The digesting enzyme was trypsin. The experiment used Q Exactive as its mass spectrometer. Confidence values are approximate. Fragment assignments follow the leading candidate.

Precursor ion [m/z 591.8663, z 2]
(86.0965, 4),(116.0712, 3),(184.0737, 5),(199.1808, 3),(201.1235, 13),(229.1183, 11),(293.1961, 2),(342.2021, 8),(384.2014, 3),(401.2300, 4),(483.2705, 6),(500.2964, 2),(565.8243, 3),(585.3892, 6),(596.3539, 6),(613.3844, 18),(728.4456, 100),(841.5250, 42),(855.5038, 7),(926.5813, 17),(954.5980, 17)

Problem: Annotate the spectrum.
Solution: y(1) = 116.0712, y(6) = 728.4456, y(7) = 841.5250, y(8) = 954.5980, b(2) = 229.1183, b(3) = 342.2021, b(7) = 855.5038, a(2) = 201.1235, int(PFR) = 401.2300, int(PFRV) = 500.2964, int(PFRVI) = 613.3844, immonium L/I = 86.0965

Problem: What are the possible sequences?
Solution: DIILPFRVIP
Assignment confidence: 99%

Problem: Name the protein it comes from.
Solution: AP-2 complex subunit mu (Ap2m1, P84091), residues 282 to 291.

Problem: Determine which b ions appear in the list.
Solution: b2, b3 and b7.